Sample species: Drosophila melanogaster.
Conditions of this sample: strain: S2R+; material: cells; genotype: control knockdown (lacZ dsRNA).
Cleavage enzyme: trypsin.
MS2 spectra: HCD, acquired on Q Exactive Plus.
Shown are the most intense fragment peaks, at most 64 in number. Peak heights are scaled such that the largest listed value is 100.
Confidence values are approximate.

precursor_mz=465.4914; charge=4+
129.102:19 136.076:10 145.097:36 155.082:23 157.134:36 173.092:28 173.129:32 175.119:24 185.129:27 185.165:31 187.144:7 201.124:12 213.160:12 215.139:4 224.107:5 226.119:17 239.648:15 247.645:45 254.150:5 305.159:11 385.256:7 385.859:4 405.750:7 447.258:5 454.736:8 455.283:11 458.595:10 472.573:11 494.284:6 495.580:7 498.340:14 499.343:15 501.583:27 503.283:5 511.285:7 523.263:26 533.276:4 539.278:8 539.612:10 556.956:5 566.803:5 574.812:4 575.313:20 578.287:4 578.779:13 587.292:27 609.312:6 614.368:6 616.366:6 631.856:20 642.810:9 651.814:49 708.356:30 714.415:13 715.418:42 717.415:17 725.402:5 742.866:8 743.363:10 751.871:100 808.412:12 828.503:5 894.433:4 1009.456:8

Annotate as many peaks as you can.
175.119 -> y1; 494.284 -> y3; 247.645 -> y3^2+; 609.312 -> y4; 305.159 -> y4^2+; 454.736 -> y7^2+; 523.263 -> y8^2+; 587.292 -> y9^2+; 651.814 -> y10^2+; 708.356 -> y11^2+; 472.573 -> y11^3+; 751.871 -> y12^2+; 501.583 -> y12^3+; 808.412 -> y13^2+; 539.278 -> y13^3+; 173.092 -> b2; 578.287 -> y9-H2O^2+; 578.779 -> y9-NH3^2+; 642.810 -> y10-H2O^2+; 742.866 -> y12-H2O^2+; 743.363 -> y12-NH3^2+; 155.082 -> b2-H2O; 226.119 -> b3-H2O; 145.097 -> a2; 157.134 -> int(AL-CO); 173.129 -> int(LS-CO); 185.129 -> int(AL); 201.124 -> int(LS); 136.076 -> imm. Y; 539.612 -> y13^3+ M+1

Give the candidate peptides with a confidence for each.
ATALSLEQHALDDYRR
Confidence: secure
Other possibilities: none